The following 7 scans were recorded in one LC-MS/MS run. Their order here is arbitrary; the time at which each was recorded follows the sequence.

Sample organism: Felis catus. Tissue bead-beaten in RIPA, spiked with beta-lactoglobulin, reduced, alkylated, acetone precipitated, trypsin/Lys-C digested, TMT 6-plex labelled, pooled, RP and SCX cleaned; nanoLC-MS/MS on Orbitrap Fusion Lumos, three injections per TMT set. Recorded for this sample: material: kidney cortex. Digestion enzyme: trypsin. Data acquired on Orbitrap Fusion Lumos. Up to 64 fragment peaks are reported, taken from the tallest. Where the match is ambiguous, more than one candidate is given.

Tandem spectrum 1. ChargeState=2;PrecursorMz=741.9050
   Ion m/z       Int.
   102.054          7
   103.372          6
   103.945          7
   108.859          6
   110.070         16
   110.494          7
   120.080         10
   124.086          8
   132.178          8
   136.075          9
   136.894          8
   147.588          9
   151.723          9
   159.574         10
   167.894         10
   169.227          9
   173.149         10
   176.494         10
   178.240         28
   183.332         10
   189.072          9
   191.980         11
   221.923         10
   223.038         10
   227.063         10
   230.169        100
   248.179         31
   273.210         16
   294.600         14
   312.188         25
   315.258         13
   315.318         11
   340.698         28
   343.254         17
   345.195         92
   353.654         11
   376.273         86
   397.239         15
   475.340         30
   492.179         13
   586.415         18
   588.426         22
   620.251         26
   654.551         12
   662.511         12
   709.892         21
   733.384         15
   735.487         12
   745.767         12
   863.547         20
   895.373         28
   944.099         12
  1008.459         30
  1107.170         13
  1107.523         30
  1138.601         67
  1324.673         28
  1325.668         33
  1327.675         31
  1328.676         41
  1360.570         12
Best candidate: (tmt)-N(deam)C(cam)DQFLVK(tmt), probability 99%
Fragment matches: 120.080 F immonium; 230.169 cleaved tag; 345.195 b1; 376.273 y1; 475.340 y2; 588.426 y3; 620.251 b3; 733.384 parent-NH3++; 735.487 y4; 863.547 y5; 895.373 b5; 1008.459 b6; 1107.523 b7; 1138.601 y7
RT: 95.8 min

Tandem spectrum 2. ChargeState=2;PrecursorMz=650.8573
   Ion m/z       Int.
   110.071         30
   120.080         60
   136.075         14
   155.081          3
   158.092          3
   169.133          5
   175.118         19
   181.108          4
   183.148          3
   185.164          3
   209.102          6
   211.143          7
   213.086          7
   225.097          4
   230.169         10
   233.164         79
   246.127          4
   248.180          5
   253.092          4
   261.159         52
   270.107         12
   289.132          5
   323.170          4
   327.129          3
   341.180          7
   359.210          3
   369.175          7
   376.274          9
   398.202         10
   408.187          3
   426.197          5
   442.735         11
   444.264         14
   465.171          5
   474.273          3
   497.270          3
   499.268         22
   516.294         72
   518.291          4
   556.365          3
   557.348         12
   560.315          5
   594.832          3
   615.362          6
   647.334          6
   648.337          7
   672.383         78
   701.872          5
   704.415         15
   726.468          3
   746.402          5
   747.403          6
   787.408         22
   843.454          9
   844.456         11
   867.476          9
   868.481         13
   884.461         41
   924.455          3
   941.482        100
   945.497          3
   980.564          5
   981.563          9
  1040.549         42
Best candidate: FLVGPDGVPLMR, probability 99%
Fragment matches: 120.080 F immonium; 155.081 internal-GP; 158.092 y1-NH3; 175.118 y1; 183.148 internal-PL-CO; 211.143 internal-PL; 213.086 internal-PD; 233.164 a2; 261.159 b2; 270.107 internal-GPD; 289.132 y2-NH3; 327.129 internal-GPDG; 369.175 internal-VGPD; 442.735 y8++; 499.268 y4-NH3; 516.294 y4; 615.362 y5; 672.383 y6; 787.408 y7; 884.461 y8; 924.455 y9-NH3; 941.482 y9; 1040.549 y10
RT: 124.1 min

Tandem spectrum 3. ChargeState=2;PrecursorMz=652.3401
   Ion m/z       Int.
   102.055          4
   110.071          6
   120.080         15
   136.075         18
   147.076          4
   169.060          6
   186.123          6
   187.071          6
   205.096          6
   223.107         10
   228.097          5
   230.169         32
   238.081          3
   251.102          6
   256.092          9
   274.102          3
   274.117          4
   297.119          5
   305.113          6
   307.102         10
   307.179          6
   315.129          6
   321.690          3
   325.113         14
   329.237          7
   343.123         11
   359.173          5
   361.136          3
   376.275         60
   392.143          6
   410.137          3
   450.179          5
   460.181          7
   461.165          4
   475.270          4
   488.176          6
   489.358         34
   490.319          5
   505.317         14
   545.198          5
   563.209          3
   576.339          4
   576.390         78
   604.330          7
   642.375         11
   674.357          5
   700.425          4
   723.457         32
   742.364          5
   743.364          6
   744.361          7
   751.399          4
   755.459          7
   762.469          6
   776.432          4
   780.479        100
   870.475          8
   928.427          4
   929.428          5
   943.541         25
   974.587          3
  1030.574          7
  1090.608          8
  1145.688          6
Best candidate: EGSSYGFSLK(tmt), probability 99%
Fragment matches: 102.055 a1; 120.080 F immonium; 136.075 Y immonium; 169.060 b2-H2O; 187.071 b2; 205.096 internal-GF; 223.107 internal-SY-CO; 230.169 cleaved tag; 251.102 internal-SY; 256.092 b3-H2O; 274.102 b3; 343.123 b4-H2O; 361.136 b4; 376.275 y1; 489.358 y2; 563.209 b6-H2O; 576.390 y3; 723.457 y4; 762.469 y5-H2O; 780.479 y5; 943.541 y6; 1030.574 y7
RT: 72.4 min

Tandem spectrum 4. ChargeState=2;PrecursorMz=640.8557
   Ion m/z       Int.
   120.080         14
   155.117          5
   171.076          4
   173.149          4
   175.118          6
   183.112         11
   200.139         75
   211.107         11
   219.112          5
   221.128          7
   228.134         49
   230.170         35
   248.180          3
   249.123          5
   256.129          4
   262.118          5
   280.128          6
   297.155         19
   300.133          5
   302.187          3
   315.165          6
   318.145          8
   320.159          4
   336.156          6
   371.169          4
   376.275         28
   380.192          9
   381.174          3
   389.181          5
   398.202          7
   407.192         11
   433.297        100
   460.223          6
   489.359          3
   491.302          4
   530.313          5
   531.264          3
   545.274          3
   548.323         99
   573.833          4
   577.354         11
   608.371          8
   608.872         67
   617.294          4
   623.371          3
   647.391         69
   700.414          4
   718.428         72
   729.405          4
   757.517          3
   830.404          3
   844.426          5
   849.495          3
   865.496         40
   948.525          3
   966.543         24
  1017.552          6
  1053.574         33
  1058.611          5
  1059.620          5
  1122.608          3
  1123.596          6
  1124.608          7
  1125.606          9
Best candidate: NLSTFAVDGK(tmt), probability 99%
Fragment matches: 120.080 F immonium; 200.139 a2; 211.107 b2-NH3; 219.112 internal-FA; 221.128 internal-TF-CO; 228.134 b2; 230.170 cleaved tag; 249.123 internal-TF; 297.155 b3-H2O; 315.165 b3; 318.145 internal-STF-H2O; 320.159 internal-TFA; 336.156 internal-STF; 376.275 y1; 398.202 b4-H2O; 407.192 internal-STFA; 433.297 y2; 530.313 y3-H2O; 545.274 b5-H2O; 548.323 y3; 617.294 b6-NH3; 647.391 y4; 700.414 y5-H2O; 718.428 y5; 830.404 b8-H2O; 865.496 y6; 948.525 y7-H2O; 966.543 y7; 1053.574 y8
RT: 62.4 min

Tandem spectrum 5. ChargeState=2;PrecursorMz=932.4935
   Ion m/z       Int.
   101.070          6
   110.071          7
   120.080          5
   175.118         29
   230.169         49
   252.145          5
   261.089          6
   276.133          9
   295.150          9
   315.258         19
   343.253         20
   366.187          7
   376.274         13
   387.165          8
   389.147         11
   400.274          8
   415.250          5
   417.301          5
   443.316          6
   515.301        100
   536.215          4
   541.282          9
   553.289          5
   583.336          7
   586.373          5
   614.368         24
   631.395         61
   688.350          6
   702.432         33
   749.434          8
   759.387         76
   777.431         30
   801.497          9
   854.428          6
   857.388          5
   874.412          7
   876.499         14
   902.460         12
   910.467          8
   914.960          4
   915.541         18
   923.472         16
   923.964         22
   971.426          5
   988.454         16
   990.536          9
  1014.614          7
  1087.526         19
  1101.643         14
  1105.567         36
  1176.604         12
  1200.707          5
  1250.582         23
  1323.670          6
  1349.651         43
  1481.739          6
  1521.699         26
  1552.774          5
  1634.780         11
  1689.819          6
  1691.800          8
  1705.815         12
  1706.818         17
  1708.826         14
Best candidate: MEQFQVSVNVAPSAK(tmt), probability 99%
Fragment matches: 101.070 Q immonium; 120.080 F immonium; 230.169 cleaved tag; 261.089 b2; 376.274 y1; 389.147 b3; 536.215 b4; 614.368 y4-NH3; 631.395 y4; 702.432 y5; 801.497 y6; 915.541 y7; 1014.614 y8; 1101.643 y9; 1200.707 y10
RT: 97.9 min

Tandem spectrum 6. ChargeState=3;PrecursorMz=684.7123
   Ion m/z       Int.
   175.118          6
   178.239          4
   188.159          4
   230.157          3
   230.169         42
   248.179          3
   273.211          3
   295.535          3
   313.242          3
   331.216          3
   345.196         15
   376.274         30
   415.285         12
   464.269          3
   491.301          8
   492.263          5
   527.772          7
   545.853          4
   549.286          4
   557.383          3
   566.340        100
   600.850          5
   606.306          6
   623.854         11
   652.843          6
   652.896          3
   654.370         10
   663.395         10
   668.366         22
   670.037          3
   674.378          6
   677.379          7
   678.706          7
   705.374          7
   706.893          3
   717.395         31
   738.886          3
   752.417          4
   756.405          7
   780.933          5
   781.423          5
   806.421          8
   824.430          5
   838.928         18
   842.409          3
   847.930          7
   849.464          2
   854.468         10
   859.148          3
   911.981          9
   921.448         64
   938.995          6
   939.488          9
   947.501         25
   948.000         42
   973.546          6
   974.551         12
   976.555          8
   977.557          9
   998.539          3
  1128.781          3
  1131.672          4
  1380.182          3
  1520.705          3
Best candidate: (tmt)-DFGGVTN(deam)GK(tmt)PEDK(tmt), probability 99%
Fragment matches: 230.169 cleaved tag; 345.196 b1; 376.274 y1; 415.285 internal-GK(tmt); 464.269 a2; 491.301 y2; 492.263 b2; 549.286 b3; 566.340 y6++; 606.306 b4; 623.854 y7++; 668.366 b9++; 674.378 y8++; 677.379 a5; 678.706 parent-H2O+++; 705.374 b5; 717.395 y4; 752.417 y10++; 780.933 y11++; 806.421 b6; 838.928 b12++; 854.468 y12++; 921.448 b7; 1131.672 y6
RT: 58.1 min

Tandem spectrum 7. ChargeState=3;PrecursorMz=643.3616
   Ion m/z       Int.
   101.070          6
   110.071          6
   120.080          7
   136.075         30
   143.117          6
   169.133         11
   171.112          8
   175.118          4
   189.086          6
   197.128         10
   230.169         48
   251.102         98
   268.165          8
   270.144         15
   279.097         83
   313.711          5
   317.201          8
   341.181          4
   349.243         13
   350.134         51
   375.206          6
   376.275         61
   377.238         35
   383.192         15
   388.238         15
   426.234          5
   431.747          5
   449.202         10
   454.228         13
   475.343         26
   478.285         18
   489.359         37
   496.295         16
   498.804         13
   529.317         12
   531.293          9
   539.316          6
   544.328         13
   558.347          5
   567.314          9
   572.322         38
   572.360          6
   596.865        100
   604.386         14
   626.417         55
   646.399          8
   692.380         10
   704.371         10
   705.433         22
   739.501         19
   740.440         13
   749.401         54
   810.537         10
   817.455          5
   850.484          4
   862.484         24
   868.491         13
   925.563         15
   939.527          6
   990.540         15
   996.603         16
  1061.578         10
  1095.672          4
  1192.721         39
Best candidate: DYAVSTVPVADALHLK(tmt), probability 99%
Fragment matches: 110.071 H immonium; 136.075 Y immonium; 143.117 internal-AV-CO; 169.133 internal-VP-CO; 171.112 internal-AV; 189.086 internal-ST; 197.128 internal-VP; 230.169 cleaved tag; 251.102 a2; 268.165 internal-PVA; 279.097 b2; 313.711 y3++; 350.134 b3; 376.275 y1; 383.192 internal-PVAD; 449.202 b4; 454.228 internal-PVADA; 489.359 y2; 498.804 y7++; 567.314 internal-PVADAL; 596.865 y9++; 626.417 y3; 646.399 y10++; 739.501 y4; 740.440 y12++; 810.537 y5; 925.563 y6; 996.603 y7; 1095.672 y8; 1192.721 y9
RT: 125.7 min